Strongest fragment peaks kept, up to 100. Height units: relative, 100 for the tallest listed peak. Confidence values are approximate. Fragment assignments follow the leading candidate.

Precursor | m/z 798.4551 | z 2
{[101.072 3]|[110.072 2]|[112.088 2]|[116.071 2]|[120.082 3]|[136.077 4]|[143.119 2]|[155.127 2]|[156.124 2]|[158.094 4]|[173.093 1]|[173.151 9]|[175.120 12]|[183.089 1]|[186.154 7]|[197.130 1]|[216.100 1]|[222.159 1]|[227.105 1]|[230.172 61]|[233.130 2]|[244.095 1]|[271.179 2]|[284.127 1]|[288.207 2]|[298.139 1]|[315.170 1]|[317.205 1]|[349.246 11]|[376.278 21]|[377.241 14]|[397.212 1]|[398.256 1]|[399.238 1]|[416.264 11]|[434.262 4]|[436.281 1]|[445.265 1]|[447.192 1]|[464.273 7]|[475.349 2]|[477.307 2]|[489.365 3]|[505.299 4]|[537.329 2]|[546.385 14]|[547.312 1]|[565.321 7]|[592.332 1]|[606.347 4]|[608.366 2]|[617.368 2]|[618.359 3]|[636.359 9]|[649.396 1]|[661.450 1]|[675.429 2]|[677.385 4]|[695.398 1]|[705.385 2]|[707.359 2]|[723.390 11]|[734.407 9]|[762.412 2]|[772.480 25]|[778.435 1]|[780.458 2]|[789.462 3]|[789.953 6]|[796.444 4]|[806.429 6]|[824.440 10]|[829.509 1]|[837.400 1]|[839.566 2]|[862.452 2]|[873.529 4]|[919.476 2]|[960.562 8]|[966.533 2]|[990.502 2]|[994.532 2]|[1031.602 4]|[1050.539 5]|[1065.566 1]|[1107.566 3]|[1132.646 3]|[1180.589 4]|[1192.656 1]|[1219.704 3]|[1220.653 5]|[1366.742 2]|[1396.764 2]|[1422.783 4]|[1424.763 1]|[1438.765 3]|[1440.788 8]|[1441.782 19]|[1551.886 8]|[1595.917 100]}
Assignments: [(120.082, "imm(F)"), (230.172, "intact tag"), (284.127, "PEG internal"), (349.246, "a1"), (376.278, "y1"), (377.241, "b1"), (397.212, "PEGL internal"), (436.281, "a2"), (464.273, "b2"), (489.365, "y2"), (537.329, "a3"), (546.385, "y3"), (547.312, "b3-H2O"), (565.321, "b3"), (608.366, "a4"), (636.359, "b4"), (675.429, "y4"), (695.398, "a5"), (705.385, "b5-H2O"), (723.390, "b5"), (772.480, "y5"), (789.462, "precursor-H2O++"), (789.953, "precursor-NH3++"), (796.444, "a6"), (806.429, "b6-H2O"), (824.440, "b6"), (873.529, "y6"), (960.562, "y7"), (1031.602, "y8"), (1050.539, "b8"), (1107.566, "b9"), (1132.646, "y9"), (1220.653, "b10"), (1595.917, "precursor")]
Candidates:
- (tmt)-FSTASTPEGLK(tmt), 0.99
Mods: a TMT 6/10/11-plex tag on the N-terminus and a TMT 6/10/11-plex tag on K11 | Molecular formula: C66[13C]8H120N14[15N]2O22 | Calculated monoisotopic mass: 1594.8972 Da | Share of listed intensity explained: 65% | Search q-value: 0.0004 | Protein: Succinyl-diaminopimelate desuccinylase (dapE, Q0KA02) | Protein positions: 266-276 | Taxon: Cupriavidus necator | Observed mass: 1594.896 Da | Stretches of unproven order: none

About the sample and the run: The sample was taken from Cupriavidus necator H16. Experimental condition: strain: H16; material: cells. Cleavage enzyme: trypsin. What were the spectra measured on? Q Exactive. Peaks come from MaxQuant's processed lists, in which most multiply charged fragments are given as 1+.